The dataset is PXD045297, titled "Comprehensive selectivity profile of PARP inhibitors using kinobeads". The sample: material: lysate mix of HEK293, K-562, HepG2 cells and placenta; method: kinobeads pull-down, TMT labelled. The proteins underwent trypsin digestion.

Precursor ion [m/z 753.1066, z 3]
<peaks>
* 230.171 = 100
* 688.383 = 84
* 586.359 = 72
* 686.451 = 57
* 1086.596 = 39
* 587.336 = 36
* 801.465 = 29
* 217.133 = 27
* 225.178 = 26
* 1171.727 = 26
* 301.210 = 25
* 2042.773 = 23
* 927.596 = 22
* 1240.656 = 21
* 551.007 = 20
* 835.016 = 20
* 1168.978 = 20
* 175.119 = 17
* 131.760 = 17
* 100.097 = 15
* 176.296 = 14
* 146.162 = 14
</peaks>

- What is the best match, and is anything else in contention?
  (tmt)-ASAQTLLGDPFLQPGK(tmt)R, probability 0.99

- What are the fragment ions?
  y1 at 175.119, intact tag at 230.171, b1 at 301.210, y8++ at 586.359, b4 at 587.336, y4 at 686.451, b5 at 688.383, b6 at 801.465, y6 at 927.596, b9 at 1086.596, y8 at 1171.727

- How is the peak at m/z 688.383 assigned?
  What appears at m/z 688.383 is b5, namely the first 5 residues (ASAQT), charge 1+.

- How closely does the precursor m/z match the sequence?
  That is an error of -0.7 ppm, since the calculated m/z is 753.1071.

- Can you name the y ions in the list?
  y1, y4, y6 and y8.

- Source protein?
  Mitogen-activated protein kinase kinase kinase 6 (MAP3K6, O95382), residues 895 to 911.